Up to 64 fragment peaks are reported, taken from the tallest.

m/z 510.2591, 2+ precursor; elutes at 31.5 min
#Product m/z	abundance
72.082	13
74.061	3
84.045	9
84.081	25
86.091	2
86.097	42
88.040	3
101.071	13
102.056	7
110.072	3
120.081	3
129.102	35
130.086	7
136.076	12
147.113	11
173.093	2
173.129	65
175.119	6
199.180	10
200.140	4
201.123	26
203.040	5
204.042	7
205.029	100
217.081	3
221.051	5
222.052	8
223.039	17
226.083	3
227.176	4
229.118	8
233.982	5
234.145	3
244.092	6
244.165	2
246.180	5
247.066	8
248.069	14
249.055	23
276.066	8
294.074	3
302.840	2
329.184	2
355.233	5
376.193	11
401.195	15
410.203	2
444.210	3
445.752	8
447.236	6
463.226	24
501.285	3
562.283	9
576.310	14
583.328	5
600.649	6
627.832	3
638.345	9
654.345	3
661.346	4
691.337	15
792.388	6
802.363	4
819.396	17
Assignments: 84.045 (imm. Q-NH3), 86.097 (imm. L/I), 88.040 (imm. D), 101.071 (imm. Q), 173.129 (a2+), 175.119 (y1+), 201.123 (b2+), 329.184 (b3+), 376.193 (y4+), 401.195 (y8-H2O++), 410.203 (y8++), 444.210 (b4+), 463.226 (y5+), 576.310 (y6+), 691.337 (y7+), 802.363 (y8-NH3+), 819.396 (y8+)
Putative peptide: SIQDLSGGSR, near certain, 99%
PTMs: none | Chemical formula: C40H70N14O17 | Calculated mass: 1018.5043 Da | Mass error: -0.7 ppm | Matched intensity: 38% | Bond coverage: 6 of 9 | Organism: Mus musculus | Measured neutral mass: 1018.504 Da | Peptide ends: one end was not made by the enzyme | Order taken from the database: S1-I2, G7-S9

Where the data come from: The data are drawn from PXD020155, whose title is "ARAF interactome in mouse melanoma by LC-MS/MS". Sample source (organism): Mus musculus. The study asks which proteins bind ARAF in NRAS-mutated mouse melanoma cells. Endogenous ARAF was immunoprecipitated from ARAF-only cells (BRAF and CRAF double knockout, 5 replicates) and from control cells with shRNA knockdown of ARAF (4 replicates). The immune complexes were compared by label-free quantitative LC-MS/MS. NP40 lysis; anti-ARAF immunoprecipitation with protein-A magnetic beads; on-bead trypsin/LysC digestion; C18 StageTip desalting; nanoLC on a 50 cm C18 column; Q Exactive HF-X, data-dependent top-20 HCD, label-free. The sample: strain: NRAS-mutated mouse melanoma cells; material: cultured melanoma cells; medium: HAM F-12 with 10% fetal bovine serum; extract: anti-ARAF immunoprecipitation, on-bead tryptic digest. The digesting enzyme was trypsin. These are HCD spectra acquired on Q Exactive HF-X.